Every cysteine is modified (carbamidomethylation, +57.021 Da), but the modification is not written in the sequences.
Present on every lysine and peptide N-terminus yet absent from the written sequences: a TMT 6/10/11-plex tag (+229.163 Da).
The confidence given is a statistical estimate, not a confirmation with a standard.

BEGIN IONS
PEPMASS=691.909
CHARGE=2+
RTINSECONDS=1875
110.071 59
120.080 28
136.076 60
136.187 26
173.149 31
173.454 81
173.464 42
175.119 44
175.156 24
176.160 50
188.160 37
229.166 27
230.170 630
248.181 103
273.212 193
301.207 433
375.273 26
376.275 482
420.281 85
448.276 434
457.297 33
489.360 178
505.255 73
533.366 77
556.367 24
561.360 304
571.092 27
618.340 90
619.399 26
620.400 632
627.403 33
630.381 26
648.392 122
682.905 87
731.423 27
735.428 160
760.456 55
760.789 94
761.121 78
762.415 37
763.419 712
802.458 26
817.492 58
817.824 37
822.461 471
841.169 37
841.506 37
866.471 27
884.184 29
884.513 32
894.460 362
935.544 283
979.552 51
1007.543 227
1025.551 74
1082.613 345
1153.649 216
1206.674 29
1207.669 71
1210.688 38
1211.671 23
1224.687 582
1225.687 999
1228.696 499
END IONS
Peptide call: AFLSDMIK
Confidence: firm
Not ruled out: n/a
Elemental formula: C58[13C]8H109N11[15N]2O16S
Bonds covered: 7 of 7
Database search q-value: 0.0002
Taxon: Homo sapiens
Fragment ions: 376.275 y1, 489.360 y2, 620.400 y3, 735.428 y4, 822.461 y5, 935.544 y6, 1082.613 y7, 301.207 b1, 448.276 b2, 561.360 b3, 648.392 b4, 763.419 b5, 894.460 b6, 1007.543 b7, 630.381 b4-H2O, 273.212 a1, 420.281 a2, 533.366 a3, 979.552 a7, 682.905 parent-H2O^2, 120.080 immonium F, 230.170 tag ion

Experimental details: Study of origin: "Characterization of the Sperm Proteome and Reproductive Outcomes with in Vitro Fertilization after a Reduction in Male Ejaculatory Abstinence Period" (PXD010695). The material is from Homo sapiens. Sample details: material: sperm from semen; clinical group: normal. The proteins underwent trypsin digestion. Instrument: Orbitrap Fusion, HCD.